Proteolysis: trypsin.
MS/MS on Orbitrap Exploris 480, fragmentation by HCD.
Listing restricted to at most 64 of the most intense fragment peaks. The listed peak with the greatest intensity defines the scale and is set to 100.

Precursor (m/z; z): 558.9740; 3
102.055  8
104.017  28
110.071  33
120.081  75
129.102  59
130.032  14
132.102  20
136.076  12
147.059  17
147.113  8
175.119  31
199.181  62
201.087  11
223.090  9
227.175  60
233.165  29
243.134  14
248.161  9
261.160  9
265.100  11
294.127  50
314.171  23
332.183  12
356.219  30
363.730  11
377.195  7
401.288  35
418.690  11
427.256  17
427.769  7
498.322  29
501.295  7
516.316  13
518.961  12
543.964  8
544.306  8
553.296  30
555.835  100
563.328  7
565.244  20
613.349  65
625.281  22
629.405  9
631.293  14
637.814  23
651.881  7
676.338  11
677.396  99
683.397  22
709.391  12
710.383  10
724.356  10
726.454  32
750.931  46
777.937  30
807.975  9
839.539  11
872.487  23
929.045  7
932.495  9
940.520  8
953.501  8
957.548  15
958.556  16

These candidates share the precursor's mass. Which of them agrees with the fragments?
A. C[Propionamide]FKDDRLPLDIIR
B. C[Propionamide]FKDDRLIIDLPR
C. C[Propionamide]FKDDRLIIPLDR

Choose A, C[Propionamide]FKDDRLPLDIIR.

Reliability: strong
Assigned peaks:
120.08: imm F
147.06: a1
175.12: y1
199.18: internal II-28
227.18: internal II
294.13: a2
363.73: y6(2+)
401.29: y3
418.69: b6(2+)
498.32: y8(2+)
516.32: y4
553.30: prec-17(3+)
555.84: y9(2+)
565.24: b4
613.35: y10(2+)
629.41: y5
637.81: b10(2+)
677.40: y11(2+)
726.45: y6
750.93: y12(2+)
839.54: y7